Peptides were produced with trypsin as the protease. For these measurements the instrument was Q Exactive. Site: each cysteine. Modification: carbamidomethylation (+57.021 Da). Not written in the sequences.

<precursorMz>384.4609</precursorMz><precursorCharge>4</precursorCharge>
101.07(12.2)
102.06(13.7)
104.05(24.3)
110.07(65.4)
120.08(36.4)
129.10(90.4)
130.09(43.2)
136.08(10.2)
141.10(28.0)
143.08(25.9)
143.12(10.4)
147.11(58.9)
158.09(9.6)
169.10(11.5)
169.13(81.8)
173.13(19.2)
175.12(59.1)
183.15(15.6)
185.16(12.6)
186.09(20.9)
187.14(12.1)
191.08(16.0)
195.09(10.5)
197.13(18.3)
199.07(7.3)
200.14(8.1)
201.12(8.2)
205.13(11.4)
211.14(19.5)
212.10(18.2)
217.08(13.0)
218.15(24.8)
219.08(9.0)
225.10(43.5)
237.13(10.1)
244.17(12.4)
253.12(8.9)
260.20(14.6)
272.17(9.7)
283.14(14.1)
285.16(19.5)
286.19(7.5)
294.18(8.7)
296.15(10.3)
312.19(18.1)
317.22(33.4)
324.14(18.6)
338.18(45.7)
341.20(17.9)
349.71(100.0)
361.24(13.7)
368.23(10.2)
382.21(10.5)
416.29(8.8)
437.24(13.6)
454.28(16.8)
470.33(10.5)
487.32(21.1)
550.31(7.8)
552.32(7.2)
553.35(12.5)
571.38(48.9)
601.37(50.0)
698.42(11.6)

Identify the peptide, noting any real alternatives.
SHLVTDESLVHGLK, probability 0.99

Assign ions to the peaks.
{"129.10": "y1-H2O", "110.07": "imm(H)", "147.11": "y1", "338.18": "b3", "225.10": "b2", "130.09": "y1-NH3", "317.22": "y3", "454.28": "y4", "260.20": "y2", "102.06": "imm(E)", "553.35": "y5", "368.23": "y7-H2O 2+"}

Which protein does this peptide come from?
asparaginase (NCU03768, V5ILF4), residues 573 to 586.

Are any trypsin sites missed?
None present.

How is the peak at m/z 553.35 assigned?
Identity of m/z 553.35: y5 - the last 5 residues (VHGLK), charge 1+.